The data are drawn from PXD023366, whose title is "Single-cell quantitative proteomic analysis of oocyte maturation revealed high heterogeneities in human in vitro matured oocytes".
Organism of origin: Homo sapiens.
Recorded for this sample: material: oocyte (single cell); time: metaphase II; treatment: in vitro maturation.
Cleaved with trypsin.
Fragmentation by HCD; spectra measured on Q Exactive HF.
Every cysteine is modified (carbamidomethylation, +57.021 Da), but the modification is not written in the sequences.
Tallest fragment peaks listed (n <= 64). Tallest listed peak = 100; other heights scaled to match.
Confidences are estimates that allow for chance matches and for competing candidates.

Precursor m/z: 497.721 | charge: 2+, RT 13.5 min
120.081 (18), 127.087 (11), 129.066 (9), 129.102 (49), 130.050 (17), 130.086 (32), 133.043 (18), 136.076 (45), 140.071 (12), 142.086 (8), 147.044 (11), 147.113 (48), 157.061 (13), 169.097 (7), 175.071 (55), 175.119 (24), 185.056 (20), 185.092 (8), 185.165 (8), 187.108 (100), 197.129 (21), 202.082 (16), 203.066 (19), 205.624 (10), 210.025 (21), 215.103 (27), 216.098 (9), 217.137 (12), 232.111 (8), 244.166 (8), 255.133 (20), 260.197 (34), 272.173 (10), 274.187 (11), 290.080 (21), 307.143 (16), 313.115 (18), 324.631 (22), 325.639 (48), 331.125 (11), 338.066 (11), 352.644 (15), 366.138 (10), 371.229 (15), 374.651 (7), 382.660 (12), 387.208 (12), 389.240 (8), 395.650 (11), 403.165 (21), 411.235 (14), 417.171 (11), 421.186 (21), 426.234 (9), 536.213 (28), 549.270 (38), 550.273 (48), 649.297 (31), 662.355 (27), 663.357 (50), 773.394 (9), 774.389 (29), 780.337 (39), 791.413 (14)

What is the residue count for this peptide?
8 amino acid residues.

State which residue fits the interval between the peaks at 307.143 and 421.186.
The difference is 114.043, which corresponds to asparagine (N), residue mass 114.043.

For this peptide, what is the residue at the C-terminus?
Lysine [K].

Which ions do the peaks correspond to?
y1-H2O: 129.102
y1-NH3: 130.086
Imm-C(cam): 133.043
y1: 147.113
a2: 187.108
b2: 215.103
y2: 307.143
y3: 421.186
y4: 536.213
y5: 649.297
y6: 780.337

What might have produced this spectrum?
DVMLDNCK (99%)

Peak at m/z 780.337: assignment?
The peak at m/z 780.337 is assigned to y6, which represents the last 6 residues (MLDNCK), charge 1+.

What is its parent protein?
Zinc finger protein 840 (ZNF840P, A6NDX5), residues 69 to 76.

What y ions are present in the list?
y1, y2, y3, y4, y5 and y6.

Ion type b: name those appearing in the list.
b2.